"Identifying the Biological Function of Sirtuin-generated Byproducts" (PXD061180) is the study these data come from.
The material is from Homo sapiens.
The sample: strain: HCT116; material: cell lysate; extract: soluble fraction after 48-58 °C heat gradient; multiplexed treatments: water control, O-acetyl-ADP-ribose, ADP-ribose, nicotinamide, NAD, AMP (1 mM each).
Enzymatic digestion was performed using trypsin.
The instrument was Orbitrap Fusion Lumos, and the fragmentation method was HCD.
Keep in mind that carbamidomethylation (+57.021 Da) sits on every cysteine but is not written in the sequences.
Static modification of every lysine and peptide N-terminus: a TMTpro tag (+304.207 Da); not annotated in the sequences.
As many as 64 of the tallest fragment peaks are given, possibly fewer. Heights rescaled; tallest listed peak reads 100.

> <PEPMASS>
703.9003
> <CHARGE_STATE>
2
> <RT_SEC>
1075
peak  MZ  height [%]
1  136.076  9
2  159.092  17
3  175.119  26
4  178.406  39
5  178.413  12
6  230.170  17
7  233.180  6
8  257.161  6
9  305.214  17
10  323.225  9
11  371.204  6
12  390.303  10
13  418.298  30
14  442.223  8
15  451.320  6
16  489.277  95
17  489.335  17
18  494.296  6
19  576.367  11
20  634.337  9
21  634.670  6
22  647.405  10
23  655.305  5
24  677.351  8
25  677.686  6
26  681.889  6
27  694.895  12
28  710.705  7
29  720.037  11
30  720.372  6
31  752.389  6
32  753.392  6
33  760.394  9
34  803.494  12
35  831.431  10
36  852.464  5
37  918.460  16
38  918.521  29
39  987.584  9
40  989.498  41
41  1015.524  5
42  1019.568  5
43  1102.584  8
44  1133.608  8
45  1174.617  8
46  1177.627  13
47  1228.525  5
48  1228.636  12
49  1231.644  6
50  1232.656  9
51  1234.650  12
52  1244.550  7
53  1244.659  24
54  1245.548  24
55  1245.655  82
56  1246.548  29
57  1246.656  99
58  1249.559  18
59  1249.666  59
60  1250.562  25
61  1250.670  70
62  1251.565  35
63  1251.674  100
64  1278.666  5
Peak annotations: 175.119 y(1); 257.161 y(2)-NH3; 305.214 whole tag; 371.204 y(3)-NH3; 390.303 a(1); 418.298 b(1); 489.277 y(4); 489.335 b(2); 576.367 b(3); 647.405 b(4); 694.895 prec-H2O 2+; 760.394 y(7); 803.494 b(6); 831.431 y(8); 918.460 y(9); 918.521 b(7); 989.498 y(10); 1019.568 b(8); 1133.608 b(9)
Peptide: LASAGVDTNVR
Match confidence: high
Runners-up: none found
Formula: C53[13C]7H104N16[15N]2O20
Matched intensity: 30%
Organism: Homo sapiens
Measured neutral mass: 1405.786 Da